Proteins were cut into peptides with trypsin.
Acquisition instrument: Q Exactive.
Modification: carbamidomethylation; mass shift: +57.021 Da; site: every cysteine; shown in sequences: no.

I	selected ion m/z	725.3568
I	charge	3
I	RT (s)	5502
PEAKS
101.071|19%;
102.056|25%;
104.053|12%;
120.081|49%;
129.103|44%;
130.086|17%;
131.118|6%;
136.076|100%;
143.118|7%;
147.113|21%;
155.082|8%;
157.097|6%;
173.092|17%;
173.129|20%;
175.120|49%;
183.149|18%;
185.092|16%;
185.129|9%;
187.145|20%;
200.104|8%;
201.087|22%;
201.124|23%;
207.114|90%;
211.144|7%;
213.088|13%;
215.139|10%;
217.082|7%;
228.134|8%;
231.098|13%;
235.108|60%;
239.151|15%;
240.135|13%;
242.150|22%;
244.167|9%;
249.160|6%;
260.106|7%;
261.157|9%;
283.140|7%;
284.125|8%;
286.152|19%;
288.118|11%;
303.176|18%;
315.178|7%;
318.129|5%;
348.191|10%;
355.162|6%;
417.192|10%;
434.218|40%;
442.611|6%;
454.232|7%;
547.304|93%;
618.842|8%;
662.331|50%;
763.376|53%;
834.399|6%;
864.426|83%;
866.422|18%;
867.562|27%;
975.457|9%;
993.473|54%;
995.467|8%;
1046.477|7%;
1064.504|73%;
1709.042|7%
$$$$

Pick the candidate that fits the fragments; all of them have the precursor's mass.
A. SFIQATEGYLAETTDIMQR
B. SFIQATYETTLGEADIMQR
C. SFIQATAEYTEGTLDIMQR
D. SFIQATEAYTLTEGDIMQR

A fits best. Looking at matched b and y ions, we get 12 for A, 7 for B, 7 for C and 7 for D.

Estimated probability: 99%
Ions assigned: 101.071: Imm-Q; 102.056: Imm-E; 104.053: Imm-M; 120.081: Imm-F; 136.076: Imm-Y; 155.082: int(AT-H2O); 173.092: int(AT); 175.120: y1+; 185.129: int(LA); 200.104: int(QA); 201.087: int(AE); 207.114: a2+; 213.088: int(TE-H2O); 217.082: int(TD); 231.098: int(TE); 235.108: b2+; 242.150: int(IQ); 260.106: int(MQ); 286.152: y2-NH3+; 288.118: int(TEG); 303.176: y2+; 318.129: int(TTD); 348.191: b3+; 417.192: y3-NH3+; 434.218: y3+; 547.304: y4+; 662.331: y5+; 763.376: y6+; 834.399: b8+; 864.426: y7+; 975.457: y8-H2O+; 993.473: y8+; 1064.504: y9+